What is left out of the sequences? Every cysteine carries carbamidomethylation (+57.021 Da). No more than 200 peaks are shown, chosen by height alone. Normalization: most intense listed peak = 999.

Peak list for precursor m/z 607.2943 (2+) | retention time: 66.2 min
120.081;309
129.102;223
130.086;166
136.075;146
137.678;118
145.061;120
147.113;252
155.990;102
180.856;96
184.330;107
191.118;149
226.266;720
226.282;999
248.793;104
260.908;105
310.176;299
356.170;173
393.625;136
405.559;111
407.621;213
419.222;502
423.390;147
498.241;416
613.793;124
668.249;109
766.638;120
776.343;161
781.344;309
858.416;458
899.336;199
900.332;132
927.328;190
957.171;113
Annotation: 147.113 -> y1 +K | 310.176 -> y2 +Y | 858.416 -> y6 | 498.241 -> y7^2+ +H | 356.170 -> b3 +AFH | 129.102 -> y1-H2O | 130.086 -> y1-NH3 | 191.118 -> a2 | 120.081 -> immonium F | 136.075 -> immonium Y
Best hit: AFHFCLQYK
Posterior probability: 0.99
PTMs: only the fixed ones | Calculated monoisotopic mass: 1212.5750 Da | Share of listed intensity explained: 34% | Cleavages seen: 4 of 8 | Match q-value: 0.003 | Measured neutral mass: 1212.574 Da | Order taken from the database: A1-F2, F4-Q7

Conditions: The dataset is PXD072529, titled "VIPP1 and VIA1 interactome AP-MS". Species in the dataset: Synechocystis sp. PCC 6803 and Chlamydomonas reinhardtii. Sample conditions: extract: co-immunoprecipitation eluate, in-gel trypsin digest. Protein digestion was performed with trypsin. Peptides were fragmented with HCD.